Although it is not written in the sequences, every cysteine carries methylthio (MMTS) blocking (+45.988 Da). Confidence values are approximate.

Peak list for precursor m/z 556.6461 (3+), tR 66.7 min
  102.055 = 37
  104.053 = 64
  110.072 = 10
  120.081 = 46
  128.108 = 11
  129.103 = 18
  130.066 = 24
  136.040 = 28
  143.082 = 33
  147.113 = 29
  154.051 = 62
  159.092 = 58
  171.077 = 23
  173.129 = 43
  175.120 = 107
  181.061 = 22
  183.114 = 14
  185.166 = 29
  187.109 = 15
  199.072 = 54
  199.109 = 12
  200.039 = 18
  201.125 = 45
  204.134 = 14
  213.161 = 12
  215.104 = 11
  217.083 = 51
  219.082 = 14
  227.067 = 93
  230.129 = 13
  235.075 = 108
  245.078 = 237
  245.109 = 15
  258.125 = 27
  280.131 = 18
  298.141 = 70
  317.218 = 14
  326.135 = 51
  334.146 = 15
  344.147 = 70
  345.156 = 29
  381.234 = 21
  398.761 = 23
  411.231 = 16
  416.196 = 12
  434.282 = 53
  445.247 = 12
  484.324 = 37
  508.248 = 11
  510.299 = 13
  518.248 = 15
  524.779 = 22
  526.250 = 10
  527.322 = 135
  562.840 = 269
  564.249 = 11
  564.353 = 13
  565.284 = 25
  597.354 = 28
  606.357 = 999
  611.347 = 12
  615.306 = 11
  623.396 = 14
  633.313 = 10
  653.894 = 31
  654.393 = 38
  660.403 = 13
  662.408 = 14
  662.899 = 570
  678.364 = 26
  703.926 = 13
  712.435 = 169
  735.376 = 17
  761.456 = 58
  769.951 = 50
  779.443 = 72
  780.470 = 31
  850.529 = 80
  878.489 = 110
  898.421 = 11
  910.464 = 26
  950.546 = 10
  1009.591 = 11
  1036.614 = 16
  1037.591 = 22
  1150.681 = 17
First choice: EDVLSAWAGVRPLVR
Confidence: very strong, 99%
Runners-up: -
Mods: none | Monoisotopic mass: 1666.9155 Da | Explained intensity: 72% | Cleavages seen: 10 of 14 | From protein: Glycerol-3-phosphate dehydrogenase, mitochondrial (GUT2, P32191) | Organism: Saccharomyces cerevisiae | Measured neutral mass: 1666.916 Da
Marked peaks: 102.055 -> a1 | 159.092 -> W immonium | 173.129 -> internal-LS-28 | 175.120 -> y1 | 183.114 -> internal-LS-18 | 185.166 -> internal-VL-28 | 187.109 -> internal-DV-28 | 201.125 -> internal-LS | 213.161 -> internal-VL | 215.104 -> internal-DV | 217.083 -> a2 | 227.067 -> b2-18 | 230.129 -> internal-AW-28 | 245.078 -> b2 | 258.125 -> internal-AW | 326.135 -> b3-18 | 344.147 -> b3 | 345.156 -> internal-SAW | 398.761 -> y7^2 | 416.196 -> internal-SAWA | 434.282 -> y8^2 | 484.324 -> y4 | 526.250 -> b5-18 | 527.322 -> y9^2 | 562.840 -> y10^2 | 597.354 -> y11-18^2 | 606.357 -> y11^2 | 615.306 -> b6 | 623.396 -> y5-17 | 653.894 -> y12-18^2 | 654.393 -> y12-18^2 13C | 662.899 -> y12^2 | 703.926 -> y13-17^2 | 712.435 -> y13^2 | 769.951 -> y14^2 | 850.529 -> y8-17 | 1036.614 -> y9-17

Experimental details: In terms of species, the sample is from Saccharomyces cerevisiae. Proteins were proteolysed with trypsin.